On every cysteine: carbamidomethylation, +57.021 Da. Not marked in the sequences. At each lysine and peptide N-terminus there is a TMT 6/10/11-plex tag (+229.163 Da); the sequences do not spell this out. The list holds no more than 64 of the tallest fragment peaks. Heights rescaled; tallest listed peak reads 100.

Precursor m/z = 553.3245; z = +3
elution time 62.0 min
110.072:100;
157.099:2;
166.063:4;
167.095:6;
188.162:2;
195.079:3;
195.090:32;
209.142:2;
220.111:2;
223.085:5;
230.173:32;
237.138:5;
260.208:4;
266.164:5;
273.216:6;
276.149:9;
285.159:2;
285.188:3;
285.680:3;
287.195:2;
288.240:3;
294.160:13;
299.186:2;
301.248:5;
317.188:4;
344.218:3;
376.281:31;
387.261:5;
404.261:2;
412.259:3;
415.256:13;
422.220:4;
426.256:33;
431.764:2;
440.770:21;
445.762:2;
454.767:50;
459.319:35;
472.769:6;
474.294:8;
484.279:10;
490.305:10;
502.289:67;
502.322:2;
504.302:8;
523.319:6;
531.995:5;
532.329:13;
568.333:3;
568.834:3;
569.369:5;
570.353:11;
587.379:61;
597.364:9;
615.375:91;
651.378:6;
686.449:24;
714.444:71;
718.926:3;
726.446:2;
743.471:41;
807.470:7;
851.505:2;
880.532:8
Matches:
1. GGASLVHGVQM[Oxidation]K | near certain
Mods: oxidation on M11 | Matched intensity: 88% | Cleavages seen: 11 of 11 | Measured neutral mass: 1656.952 Da
Peak annotations: 110.07 Imm-H, 157.10 int. GV, 167.10 int. HG-CO, 195.09 int. HG, 209.14 int. VH-CO, 230.17 intact tag, 237.14 int. VH, 285.16 int. GVQ, 287.20 b1, 294.16 int. VHG, 344.22 b2, 376.28 y1, 387.26 a3, 415.26 b3, 422.22 int. HGVQ, 426.26 b7 2+, 440.77 y6-CH4SO 2+, 445.76 b8-H2O 2+, 454.77 b8 2+, 459.32 y2-CH4SO, 472.77 y6 2+, 474.29 a4, 484.28 b4-H2O, 502.29 b4, 504.30 b9 2+, 523.32 y2, 532.00 parent-CH4SO 3+, 568.33 b10 2+, 568.83 b10 2+ iso1, 587.38 a5, 597.36 b5-H2O, 615.38 b5, 651.38 y3, 686.45 a6, 714.44 b6, 743.47 y5-CH4SO, 807.47 y5, 851.51 b7, 880.53 y6-CH4SO

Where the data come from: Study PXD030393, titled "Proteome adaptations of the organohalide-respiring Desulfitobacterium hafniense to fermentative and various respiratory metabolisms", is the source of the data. Organism(s): Desulfitobacterium hafniense DCB-2. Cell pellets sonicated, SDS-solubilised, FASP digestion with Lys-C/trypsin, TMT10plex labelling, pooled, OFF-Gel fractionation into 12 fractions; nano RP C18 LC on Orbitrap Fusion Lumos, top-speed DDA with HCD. Sample details: strain: DCB-2; material: cells; extract: OFF-Gel peptide fraction; fraction: 12. The digesting enzyme was trypsin. Acquisition: HCD on Orbitrap Fusion Lumos.